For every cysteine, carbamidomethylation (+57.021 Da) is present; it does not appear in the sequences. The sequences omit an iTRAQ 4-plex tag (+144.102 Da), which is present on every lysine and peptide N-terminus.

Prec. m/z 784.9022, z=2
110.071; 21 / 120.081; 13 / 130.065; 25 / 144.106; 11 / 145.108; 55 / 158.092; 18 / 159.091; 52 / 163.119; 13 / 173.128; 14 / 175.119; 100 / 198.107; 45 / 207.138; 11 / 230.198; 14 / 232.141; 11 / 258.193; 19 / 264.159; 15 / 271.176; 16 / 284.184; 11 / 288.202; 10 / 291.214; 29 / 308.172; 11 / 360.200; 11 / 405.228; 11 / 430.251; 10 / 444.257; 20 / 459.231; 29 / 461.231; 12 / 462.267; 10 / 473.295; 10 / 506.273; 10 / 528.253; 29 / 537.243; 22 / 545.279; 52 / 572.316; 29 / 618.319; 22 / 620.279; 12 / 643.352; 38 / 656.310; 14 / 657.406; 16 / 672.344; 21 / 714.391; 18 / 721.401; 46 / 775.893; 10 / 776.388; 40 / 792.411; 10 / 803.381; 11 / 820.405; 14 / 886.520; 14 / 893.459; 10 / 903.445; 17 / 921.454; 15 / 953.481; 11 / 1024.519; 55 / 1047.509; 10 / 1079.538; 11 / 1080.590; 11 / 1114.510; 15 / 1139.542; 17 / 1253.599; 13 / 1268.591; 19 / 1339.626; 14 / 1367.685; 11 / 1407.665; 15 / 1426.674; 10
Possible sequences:
1. REDAGFTWSSLR | near certain
Calculated monoisotopic mass: 1567.7865 Da | Bond coverage: 9 of 11 | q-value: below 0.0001 | Protein's organism: Mus musculus | Measured neutral mass: 1567.790 Da | Order taken from the database: G5-F6
Fragment matches:
110.071; 21 (unknown) / 120.081; 13 (Imm-F) / 130.065; 25 (unknown) / 144.106; 11 (unknown) / 145.108; 55 (cleaved tag) / 158.092; 18 (y1-NH3) / 159.091; 52 (Imm-W) / 163.119; 13 (unknown) / 173.128; 14 (unknown) / 175.119; 100 (y1) / 198.107; 45 (unknown) / 207.138; 11 (unknown) / 230.198; 14 (unknown) / 232.141; 11 (unknown) / 258.193; 19 (unknown) / 264.159; 15 (unknown) / 271.176; 16 (y2-NH3) / 284.184; 11 (unknown) / 288.202; 10 (y2) / 291.214; 29 (unknown) / 308.172; 11 (unknown) / 360.200; 11 (unknown) / 405.228; 11 (unknown) / 430.251; 10 (b2) / 444.257; 20 (y4-H2O) / 459.231; 29 (unknown) / 461.231; 12 (b7(2+)) / 462.267; 10 (y4) / 473.295; 10 (unknown) / 506.273; 10 (unknown) / 528.253; 29 (b3-NH3) / 537.243; 22 (unknown) / 545.279; 52 (b3) / 572.316; 29 (unknown) / 618.319; 22 (unknown) / 620.279; 12 (unknown) / 643.352; 38 (unknown) / 656.310; 14 (b5-NH3) / 657.406; 16 (unknown) / 672.344; 21 (unknown) / 714.391; 18 (unknown) / 721.401; 46 (unknown) / 775.893; 10 (parent-H2O(2+)) / 776.388; 40 (parent-NH3(2+)) / 792.411; 10 (a6) / 803.381; 11 (b6-NH3) / 820.405; 14 (b6) / 886.520; 14 (unknown) / 893.459; 10 (a7) / 903.445; 17 (b7-H2O) / 921.454; 15 (b7) / 953.481; 11 (y8) / 1024.519; 55 (y9) / 1047.509; 10 (unknown) / 1079.538; 11 (unknown) / 1080.590; 11 (unknown) / 1114.510; 15 (unknown) / 1139.542; 17 (y10) / 1253.599; 13 (unknown) / 1268.591; 19 (y11) / 1339.626; 14 (unknown) / 1367.685; 11 (unknown) / 1407.665; 15 (unknown) / 1426.674; 10 (unknown)

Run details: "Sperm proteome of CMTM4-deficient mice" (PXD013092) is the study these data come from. Species sampled: Mus musculus. Sample conditions: material: sperm; itraq mix: Cmtm4 knockout and wild type. Protease used: trypsin. The experiment used Q Exactive as its mass spectrometer.